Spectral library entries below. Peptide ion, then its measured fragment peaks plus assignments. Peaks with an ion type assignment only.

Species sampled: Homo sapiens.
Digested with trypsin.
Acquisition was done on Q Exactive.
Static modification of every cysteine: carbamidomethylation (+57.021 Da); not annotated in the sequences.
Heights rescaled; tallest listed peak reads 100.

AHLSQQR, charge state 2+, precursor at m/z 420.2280
    moz:157.108; RelativeIntensity:5; assignment:y1-18
    moz:175.119; RelativeIntensity:23; assignment:y1
    moz:181.108; RelativeIntensity:13; assignment:a2
    moz:209.103; RelativeIntensity:56; assignment:b2
    moz:322.187; RelativeIntensity:8; assignment:b3
    moz:518.267; RelativeIntensity:51; assignment:y4
    moz:631.351; RelativeIntensity:100; assignment:y5
    moz:768.410; RelativeIntensity:32; assignment:y6
    moz:839.450; RelativeIntensity:20; assignment:precursor
Confidence: 0.99